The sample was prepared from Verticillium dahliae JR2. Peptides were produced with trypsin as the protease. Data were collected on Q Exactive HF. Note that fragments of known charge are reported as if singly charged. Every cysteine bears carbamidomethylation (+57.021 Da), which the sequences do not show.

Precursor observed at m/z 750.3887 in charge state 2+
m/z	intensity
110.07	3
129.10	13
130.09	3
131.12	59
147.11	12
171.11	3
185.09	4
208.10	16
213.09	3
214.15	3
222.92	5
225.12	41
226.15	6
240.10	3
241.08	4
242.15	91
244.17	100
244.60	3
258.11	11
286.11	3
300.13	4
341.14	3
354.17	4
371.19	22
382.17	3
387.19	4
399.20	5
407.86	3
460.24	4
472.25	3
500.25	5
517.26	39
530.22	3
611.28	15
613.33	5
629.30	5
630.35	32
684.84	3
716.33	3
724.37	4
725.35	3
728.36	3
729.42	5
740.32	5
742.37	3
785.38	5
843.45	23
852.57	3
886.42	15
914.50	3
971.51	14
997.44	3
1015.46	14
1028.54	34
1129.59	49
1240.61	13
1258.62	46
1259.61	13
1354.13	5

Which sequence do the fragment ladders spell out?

The precursor ion (m/z 750.3887, charge 2+) has a neutral mass of 1498.763 Da.

y ladder, read from the C-terminal end, beginning with water plus a proton (19.018):
y1 147.11: +128.09 = K
y2 244.17: +97.06 = P
y4 460.24: +216.07 = perhaps D + T, or E + S (order unknown)
y5 517.26: +57.02 = G
y6 630.35: +113.09 = L/I
y7 729.42: +99.07 = V
y8 843.45: +114.03 = N
y9 914.50: +71.05 = A
y10 971.51: +57.01 = G
y11 1028.54: +57.03 = G
y12 1129.59: +101.05 = T
y13 1258.62: +129.03 = E
From the last y ion up to MH+: 241.15 = perhaps L/I + Q (order unknown)

b ladder from the N-terminus, baseline proton = 1.007:
b2 242.15: +241.14 = perhaps L/I + Q (order unknown)
b3 371.19: +129.04 = E
b4 472.25: +101.06 = T

From these steps alone: [gap 241.14]ETGGANVLG[gap 216.07]PK. Any L could be I.

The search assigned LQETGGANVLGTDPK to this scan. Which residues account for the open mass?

Gap 241.14 -> LQ (241.143)
Gap 216.07 -> TD (216.075)
Its calculated mass is 1498.763 Da, and the precursor gives 1498.763.

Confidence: 0.99
Annotation:
- 129.10: y1-18
- 130.09: y1-17
- 147.11: y1
- 171.11: int. LG
- 185.09: int. DP-28
- 213.09: int. DP
- 214.15: a2
- 225.12: b2-17
- 226.15: y2-18
- 240.10: int. QE-18
- 242.15: b2
- 244.17: y2
- 258.11: int. QE
- 300.13: int. GGAN
- 354.17: b3-17
- 371.19: b3
- 387.19: int. LGTD
- 460.24: y4
- 472.25: b4
- 517.26: y5
- 613.33: y6-17
- 630.35: y6
- 684.84: y14-18^2
- 729.42: y7
- 843.45: y8
- 914.50: y9
- 971.51: y10
- 1028.54: y11
- 1129.59: y12
- 1240.61: y13-18
- 1258.62: y13